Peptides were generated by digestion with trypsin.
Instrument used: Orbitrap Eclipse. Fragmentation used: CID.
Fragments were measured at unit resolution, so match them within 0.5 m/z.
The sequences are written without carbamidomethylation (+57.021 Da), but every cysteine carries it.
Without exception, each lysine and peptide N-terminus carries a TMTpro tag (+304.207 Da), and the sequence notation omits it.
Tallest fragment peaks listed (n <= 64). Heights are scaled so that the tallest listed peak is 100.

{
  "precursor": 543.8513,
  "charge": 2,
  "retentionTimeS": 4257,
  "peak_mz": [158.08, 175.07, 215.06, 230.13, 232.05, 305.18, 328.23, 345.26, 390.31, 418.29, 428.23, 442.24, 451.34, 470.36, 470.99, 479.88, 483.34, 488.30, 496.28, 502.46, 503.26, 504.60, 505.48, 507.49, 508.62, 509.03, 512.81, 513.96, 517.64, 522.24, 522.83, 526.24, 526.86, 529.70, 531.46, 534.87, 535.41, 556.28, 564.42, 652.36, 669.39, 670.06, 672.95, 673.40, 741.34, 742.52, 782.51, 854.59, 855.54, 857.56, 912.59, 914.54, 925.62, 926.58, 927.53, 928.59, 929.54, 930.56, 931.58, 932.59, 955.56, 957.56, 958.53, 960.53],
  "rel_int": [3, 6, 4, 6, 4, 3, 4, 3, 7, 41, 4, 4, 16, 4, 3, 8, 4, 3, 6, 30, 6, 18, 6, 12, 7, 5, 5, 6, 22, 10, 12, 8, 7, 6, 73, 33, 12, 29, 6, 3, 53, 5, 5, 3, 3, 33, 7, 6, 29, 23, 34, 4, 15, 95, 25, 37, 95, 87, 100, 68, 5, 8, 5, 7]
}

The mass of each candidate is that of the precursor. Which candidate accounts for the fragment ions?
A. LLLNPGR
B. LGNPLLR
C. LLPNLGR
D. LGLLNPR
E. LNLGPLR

(C)
b and y ion matches: 8 for A, 4 for B, 11 for C, 4 for D and 5 for E.

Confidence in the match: 99%
Fragment annotation: 158.08 [y(1)-NH3+]; 175.07 [y(1)+]; 215.06 [y(2)-NH3+]; 230.13 [y(4)++]; 232.05 [y(2)+]; 328.23 [y(3)-NH3+]; 345.26 [y(3)+]; 390.31 [a(1)+]; 418.29 [b(1)+]; 442.24 [y(4)-NH3+]; 531.46 [b(2)+]; 534.87 [p-H2O++]; 556.28 [y(5)+]; 652.36 [y(6)-NH3+]; 669.39 [y(6)+]; 742.52 [b(4)+]; 855.54 [b(5)+]; 912.59 [b(6)+]